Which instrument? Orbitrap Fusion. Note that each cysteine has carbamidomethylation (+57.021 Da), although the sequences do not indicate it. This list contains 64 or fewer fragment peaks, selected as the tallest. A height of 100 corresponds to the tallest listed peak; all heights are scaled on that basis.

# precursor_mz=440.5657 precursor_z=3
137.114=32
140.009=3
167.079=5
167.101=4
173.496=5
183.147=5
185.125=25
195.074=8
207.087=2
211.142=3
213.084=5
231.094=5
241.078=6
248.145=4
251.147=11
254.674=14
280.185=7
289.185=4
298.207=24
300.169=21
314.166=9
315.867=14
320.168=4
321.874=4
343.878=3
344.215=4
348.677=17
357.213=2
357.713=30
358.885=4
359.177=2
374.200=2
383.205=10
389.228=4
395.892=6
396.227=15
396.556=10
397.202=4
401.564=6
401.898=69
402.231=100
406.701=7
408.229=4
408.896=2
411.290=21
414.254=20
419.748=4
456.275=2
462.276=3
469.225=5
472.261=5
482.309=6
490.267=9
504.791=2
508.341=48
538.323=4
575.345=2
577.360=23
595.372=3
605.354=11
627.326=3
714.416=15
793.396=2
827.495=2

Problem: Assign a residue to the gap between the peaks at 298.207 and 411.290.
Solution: Peak-to-peak difference 113.083; matches leucine or isoleucine (L/I), residue mass 113.084.

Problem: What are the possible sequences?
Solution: EEK(+8)IHS(ph)PIIR(+10)
Confidence in the match: 99%

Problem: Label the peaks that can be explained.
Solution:
  185.125 y1
  231.094 a2
  241.078 b2-H2O
  254.674 y4++
  289.185 y5-H3PO4++
  298.207 y2
  314.166 b5-H2O++
  357.713 y6-H3PO4++
  406.701 y6++
  411.290 y3
  414.254 y7-H3PO4++
  482.309 y8-H3PO4++
  490.267 b4-H2O
  508.341 y4
  577.360 y5-H3PO4
  627.326 b5-H2O
  714.416 y6-H3PO4
  827.495 y7-H3PO4

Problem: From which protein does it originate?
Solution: Bromodomain-containing protein 4 (BRD4, O60885), residues 1112 to 1121.

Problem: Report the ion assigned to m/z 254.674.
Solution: That's y4++ at m/z 254.674, in other words the last 4 residues (PIIR), charge 2+.

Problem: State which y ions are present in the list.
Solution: y1, y2, y3, y4 and y6.